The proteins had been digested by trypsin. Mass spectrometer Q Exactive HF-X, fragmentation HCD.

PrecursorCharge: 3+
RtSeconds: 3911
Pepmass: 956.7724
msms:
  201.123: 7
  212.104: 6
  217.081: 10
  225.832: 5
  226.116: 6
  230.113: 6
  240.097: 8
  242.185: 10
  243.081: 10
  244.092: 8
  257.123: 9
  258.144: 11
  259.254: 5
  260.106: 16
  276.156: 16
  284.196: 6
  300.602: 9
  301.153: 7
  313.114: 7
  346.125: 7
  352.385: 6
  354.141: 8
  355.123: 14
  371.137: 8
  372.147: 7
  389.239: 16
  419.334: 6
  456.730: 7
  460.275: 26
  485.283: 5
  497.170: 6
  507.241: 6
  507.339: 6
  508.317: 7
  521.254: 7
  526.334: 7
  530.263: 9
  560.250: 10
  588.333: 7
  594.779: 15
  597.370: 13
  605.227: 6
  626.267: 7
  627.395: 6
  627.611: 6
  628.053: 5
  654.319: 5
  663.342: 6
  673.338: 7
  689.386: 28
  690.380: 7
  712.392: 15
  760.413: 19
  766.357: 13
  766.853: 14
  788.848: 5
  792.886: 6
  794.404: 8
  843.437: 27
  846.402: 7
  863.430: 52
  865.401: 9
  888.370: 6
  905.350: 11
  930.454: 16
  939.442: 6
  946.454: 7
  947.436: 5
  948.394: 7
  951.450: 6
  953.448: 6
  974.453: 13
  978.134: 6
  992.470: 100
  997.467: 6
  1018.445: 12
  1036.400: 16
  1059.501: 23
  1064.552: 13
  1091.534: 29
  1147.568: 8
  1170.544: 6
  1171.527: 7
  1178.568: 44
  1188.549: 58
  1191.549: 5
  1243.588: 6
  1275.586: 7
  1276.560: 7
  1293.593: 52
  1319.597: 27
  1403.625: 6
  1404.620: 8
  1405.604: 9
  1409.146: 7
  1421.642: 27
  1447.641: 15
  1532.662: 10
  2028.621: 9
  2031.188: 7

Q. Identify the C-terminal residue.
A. K (lysine).

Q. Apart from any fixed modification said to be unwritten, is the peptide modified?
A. Nope.

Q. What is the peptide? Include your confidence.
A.
1. AVIKNADMSEEMQQDSVECATQALEK | 99%

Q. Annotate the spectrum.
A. y(2)+ 276.16, y(3)+ 389.24, y(4)+ 460.28, y(5)+ 588.33, y(6)+ 689.39, y(7)+ 760.41, y(8)+ 863.43, y(9)+ 992.47, y(10)+ 1091.53, y(11)+ 1178.57, y(12)+ 1293.59, y(13)+ 1421.64, b(3)+ 284.20, b(5)+ 526.33, b(6)+ 597.37, b(7)+ 712.39, b(8)+ 843.44, b(9)+ 930.45, b(10)+ 1059.50, b(10)++ 530.26, b(11)+ 1188.55, b(11)++ 594.78, b(12)+ 1319.60, b(13)+ 1447.64, y(2)-H2O+ 258.14, y(8)-NH3+ 846.40, y(9)-H2O+ 974.45, y(12)-H2O+ 1275.59, y(12)-NH3+ 1276.56, y(13)-H2O+ 1403.63, y(13)-NH3+ 1404.62, y(14)-NH3+ 1532.66, y(14)-H2O++ 766.36, y(14)-NH3++ 766.85, b(5)-H2O+ 508.32, b(9)-H2O++ 456.73, b(10)-H2O++ 521.25, b(11)-H2O+ 1170.54, b(11)-NH3+ 1171.53, TQ-H2O internal 212.10, SE internal 217.08, TQ internal 230.11, IK internal 242.19, QD internal 244.09, QQ internal 257.12, MQ internal 260.11, SEE internal 346.13, QQD internal 372.15

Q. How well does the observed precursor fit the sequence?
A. The computed m/z is 956.7735; the error is therefore -1.2 ppm.